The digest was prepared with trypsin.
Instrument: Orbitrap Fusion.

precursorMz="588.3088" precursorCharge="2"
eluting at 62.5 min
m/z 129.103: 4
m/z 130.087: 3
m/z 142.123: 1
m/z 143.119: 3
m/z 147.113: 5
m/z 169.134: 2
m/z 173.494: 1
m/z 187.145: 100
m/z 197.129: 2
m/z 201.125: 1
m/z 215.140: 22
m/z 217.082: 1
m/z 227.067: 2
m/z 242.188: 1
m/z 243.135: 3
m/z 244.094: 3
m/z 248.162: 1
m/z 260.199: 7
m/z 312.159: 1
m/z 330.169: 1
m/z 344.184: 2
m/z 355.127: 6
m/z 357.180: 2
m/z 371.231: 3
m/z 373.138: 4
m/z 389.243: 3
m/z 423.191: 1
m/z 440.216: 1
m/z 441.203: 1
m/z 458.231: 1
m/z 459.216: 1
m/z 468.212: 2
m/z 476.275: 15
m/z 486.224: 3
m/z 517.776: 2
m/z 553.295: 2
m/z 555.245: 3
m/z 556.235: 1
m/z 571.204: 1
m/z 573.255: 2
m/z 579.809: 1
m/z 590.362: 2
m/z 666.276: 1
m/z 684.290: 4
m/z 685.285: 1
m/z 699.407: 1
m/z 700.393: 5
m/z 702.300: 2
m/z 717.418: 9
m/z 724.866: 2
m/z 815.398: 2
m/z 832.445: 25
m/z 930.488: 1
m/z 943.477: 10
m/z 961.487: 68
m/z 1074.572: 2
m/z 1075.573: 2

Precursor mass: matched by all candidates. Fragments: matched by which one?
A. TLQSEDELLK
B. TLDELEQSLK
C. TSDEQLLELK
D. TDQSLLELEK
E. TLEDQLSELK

Best fit: E
Counting the matched b and y ions gives 5 for A, 8 for B, 4 for C, 4 for D and 11 for E.

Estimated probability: 0.99
Fragment annotation: y1 (147.113) | y2 (260.199) | y3 (389.243) | y4 (476.275) | y6 (717.418) | y7 (832.445) | y8 (961.487) | y9 (1074.572) | b2 (215.140) | b3 (344.184) | b4 (459.216) | y1-H2O (129.103) | y1-NH3 (130.087) | y2-H2O (242.188) | y3-H2O (371.231) | y6-H2O (699.407) | y6-NH3 (700.393) | y8-H2O (943.477) | b2-H2O (197.129) | b4-H2O (441.203) | a2 (187.145) | internal LS (201.125) | internal SE (217.082) | internal LE (243.135) | internal DQ (244.094) | internal LSE-H2O (312.159) | internal LSE (330.169) | internal EDQ-H2O (355.127) | internal DQL (357.180) | internal EDQ (373.138) | internal QLSE (458.231) | internal LEDQ (486.224) | y9 M+1 (1075.573)